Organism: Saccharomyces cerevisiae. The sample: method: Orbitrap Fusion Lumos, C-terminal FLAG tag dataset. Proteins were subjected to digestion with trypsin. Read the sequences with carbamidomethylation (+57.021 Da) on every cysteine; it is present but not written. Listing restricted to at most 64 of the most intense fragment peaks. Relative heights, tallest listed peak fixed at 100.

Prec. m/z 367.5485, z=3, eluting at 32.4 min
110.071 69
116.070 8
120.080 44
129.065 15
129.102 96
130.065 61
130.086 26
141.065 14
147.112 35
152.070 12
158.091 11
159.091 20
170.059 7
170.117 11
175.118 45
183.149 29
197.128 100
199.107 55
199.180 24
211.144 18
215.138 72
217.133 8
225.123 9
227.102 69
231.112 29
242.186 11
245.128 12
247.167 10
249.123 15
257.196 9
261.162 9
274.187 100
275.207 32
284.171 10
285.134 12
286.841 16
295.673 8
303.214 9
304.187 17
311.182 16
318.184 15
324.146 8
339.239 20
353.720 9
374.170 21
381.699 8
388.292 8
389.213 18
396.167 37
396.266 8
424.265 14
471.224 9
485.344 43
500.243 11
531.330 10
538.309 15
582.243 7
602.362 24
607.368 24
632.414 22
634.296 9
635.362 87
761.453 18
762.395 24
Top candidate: ELPEFPIKK
Assignment confidence: very strong, 99%
Mods: none
Formula: C53H85N11O14
Theoretical neutral mass: 1099.6277 Da
Mass error: -3.7 ppm
Share of listed intensity explained: 26%
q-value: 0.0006
Taxon: Saccharomyces cerevisiae
Stretches of unproven order: E1-L2
Assigned peaks:
120.08  imm. F
129.10  y1-H2O
130.09  y1-NH3
147.11  y1
215.14  a2
225.12  b2-H2O
257.20  y2-H2O
275.21  y2
286.84  y7+++
388.29  y3
485.34  y4
632.41  y5
761.45  y6